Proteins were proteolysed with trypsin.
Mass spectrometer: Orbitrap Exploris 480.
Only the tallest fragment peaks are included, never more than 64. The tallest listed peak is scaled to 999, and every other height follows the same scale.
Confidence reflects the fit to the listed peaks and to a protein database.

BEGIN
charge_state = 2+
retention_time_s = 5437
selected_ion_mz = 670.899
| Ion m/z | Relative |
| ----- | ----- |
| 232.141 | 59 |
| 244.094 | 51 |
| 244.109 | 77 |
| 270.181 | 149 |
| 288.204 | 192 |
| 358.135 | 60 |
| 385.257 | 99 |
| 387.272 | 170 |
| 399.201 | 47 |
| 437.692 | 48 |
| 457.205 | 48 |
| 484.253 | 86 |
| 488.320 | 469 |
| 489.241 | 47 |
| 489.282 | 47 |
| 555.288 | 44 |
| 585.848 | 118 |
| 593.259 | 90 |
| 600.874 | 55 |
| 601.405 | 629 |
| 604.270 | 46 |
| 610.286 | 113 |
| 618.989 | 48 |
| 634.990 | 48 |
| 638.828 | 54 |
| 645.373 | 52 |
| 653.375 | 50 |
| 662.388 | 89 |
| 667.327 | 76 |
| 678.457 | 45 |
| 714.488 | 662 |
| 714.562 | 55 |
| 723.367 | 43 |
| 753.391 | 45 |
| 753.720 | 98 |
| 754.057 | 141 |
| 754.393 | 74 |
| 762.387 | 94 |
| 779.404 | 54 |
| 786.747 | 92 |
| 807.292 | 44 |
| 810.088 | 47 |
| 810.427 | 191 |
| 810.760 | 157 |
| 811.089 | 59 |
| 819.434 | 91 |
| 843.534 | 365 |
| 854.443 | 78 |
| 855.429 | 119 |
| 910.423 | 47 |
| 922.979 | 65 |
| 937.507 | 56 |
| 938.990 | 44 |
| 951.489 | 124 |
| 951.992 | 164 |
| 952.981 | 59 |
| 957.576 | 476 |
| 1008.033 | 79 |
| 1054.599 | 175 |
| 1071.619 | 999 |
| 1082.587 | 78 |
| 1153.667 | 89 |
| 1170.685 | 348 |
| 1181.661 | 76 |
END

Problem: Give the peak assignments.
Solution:
y2 +LR 288.204
y3 +V 387.272
y4 +T 488.320
y5 +L 601.405
y6 +L 714.488
y7 +E 843.534
y8 +N 957.576
y9 +N 1071.619
y10 +V 1170.685
y10 2+ 585.848
b3 +GIV 270.181
y9-NH3 1054.599
y10-NH3 1153.667
b6-NH3 610.286
b7-NH3 723.367
b9-NH3 937.507
prec-NH3 2+ 662.388
NE internal 244.094
NNE internal 358.135
VNNE internal 457.205

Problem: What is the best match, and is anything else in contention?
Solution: GIVNNELLTVLR
P(correct): 99%

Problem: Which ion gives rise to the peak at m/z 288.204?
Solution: m/z 288.204 represents y2, namely the last 2 residues (LR), charge 1+.

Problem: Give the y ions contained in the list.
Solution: y2, y3, y4, y5, y6, y7, y8, y9 and y10.